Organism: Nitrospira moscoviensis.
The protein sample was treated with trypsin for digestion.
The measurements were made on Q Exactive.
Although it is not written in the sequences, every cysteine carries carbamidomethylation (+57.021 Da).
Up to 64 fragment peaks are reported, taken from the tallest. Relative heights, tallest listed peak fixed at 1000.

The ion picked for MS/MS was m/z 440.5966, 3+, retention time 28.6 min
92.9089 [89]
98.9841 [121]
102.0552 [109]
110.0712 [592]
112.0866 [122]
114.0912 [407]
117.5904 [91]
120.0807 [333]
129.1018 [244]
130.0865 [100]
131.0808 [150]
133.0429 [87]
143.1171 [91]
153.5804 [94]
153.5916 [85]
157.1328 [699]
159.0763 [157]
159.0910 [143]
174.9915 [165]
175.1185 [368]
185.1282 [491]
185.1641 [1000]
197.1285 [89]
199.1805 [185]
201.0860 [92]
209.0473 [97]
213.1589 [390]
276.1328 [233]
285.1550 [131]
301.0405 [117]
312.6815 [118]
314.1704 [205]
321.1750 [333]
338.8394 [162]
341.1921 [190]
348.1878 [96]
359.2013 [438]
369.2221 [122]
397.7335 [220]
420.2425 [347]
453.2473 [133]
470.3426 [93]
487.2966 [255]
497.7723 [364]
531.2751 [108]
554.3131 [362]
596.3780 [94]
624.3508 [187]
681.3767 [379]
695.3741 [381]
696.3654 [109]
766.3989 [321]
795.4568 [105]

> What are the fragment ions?
mz,ion
175.12,y1 +R
359.20,y3 +PS
487.30,y4 +K
624.35,y5 +H
312.68,y5++
681.38,y6 +G
341.19,y6++
397.73,y7++ +L
497.77,y9++ +AE
554.31,y10++ +L
213.16,b2 +VL
453.25,y8-H2O++
185.16,a2
157.13,internal-LA-CO
185.13,internal-LA
201.09,internal-AE
314.17,internal-LAE
102.06,imm E
110.07,imm H
112.09,imm R-NH3

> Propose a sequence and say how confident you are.
- VLLAELGHKPSR - 99%

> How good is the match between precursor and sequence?
The theoretical value, m/z 440.5980, yields a relative error of -3.1 ppm.